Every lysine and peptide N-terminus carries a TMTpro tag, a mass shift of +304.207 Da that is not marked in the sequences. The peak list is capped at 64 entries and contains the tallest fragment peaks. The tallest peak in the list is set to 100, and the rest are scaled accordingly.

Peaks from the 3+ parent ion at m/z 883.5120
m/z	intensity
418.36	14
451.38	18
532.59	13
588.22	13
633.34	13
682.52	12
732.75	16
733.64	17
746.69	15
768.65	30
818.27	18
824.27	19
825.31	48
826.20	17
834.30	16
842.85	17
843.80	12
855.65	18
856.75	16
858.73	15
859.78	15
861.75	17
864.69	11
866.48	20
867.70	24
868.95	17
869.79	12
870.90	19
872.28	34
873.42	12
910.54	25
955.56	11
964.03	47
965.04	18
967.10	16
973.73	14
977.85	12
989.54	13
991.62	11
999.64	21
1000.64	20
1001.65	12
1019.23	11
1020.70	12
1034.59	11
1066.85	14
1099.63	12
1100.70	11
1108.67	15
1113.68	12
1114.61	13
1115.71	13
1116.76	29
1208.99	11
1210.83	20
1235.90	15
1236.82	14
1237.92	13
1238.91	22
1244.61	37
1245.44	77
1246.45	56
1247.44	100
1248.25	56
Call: IVNKWNTALIGLMTYFR (98%)
Chemical formula: C112[13C]14H200N26[15N]4O29S | Bonds covered: 6 of 16 | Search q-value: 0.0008 | Source protein: Pre-mRNA-processing-splicing factor 8 (PRPF8, Q6P2Q9) | Order not fixed by the main ion series: N3-K4, W5-N6, T7-A8, I10-R17
Peaks accounted for: b9++ (825.31); b8++ (768.65); b1 (418.36); y15++ (1066.85); b4++ (532.59); b6++ (682.52); y9 (1113.68)

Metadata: Source species: Homo sapiens. Recorded for this sample: strain: HEK293T; material: cultured cells; extract: AHA-labelled newly synthesized proteins, streptavidin enrichment. Peptides were produced with trypsin as the protease. The instrument was Orbitrap Fusion Lumos, and the fragmentation method was CID. Fragment tolerance: 0.5 m/z.